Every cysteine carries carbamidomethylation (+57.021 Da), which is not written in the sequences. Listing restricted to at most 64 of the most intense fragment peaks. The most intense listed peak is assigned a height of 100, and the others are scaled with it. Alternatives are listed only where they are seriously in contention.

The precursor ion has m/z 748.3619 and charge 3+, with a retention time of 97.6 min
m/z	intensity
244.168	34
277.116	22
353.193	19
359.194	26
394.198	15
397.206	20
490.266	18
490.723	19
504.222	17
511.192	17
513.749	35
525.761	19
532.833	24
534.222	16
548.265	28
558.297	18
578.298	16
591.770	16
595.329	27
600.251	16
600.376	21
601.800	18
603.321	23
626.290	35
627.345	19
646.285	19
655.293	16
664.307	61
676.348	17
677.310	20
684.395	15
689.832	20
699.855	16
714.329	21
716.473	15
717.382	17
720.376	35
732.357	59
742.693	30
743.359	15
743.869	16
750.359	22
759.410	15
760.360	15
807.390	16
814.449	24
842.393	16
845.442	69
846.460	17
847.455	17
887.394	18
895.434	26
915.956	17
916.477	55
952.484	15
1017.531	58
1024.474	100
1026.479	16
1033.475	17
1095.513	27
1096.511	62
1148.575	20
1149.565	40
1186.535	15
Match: DRDFTLFEAMTALELMDPK
Confidence: almost certain
Competing matches: none
Molecular formula: C99H155N23O32S2
Theoretical neutral mass: 2242.0650 Da
Precursor error: -0.5 ppm
Bonds covered: 11 of 18
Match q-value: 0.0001
Matched peaks:
| m/z | ion |
|---|---|
| 244.17 | y2+ |
| 359.19 | y3+ |
| 504.22 | b8-NH3++ |
| 534.22 | b4+ |
| 548.27 | b9++ |
| 601.80 | y11-NH3++ |
| 603.32 | y5+ |
| 655.29 | b11-H2O++ |
| 664.31 | b11++ |
| 732.36 | y6+ |
| 742.69 | prec-NH3+++ |
| 845.44 | y7+ |
| 895.43 | b7+ |
| 916.48 | y8+ |
| 1017.53 | y9+ |
| 1024.47 | b8+ |
| 1095.51 | b9+ |
| 1148.58 | y10+ |

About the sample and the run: organism=Adineta vaga. Recorded for this sample: material: whole animal soluble protein extract. Peptides were produced with trypsin as the protease. The measurements were made on timsTOF Pro.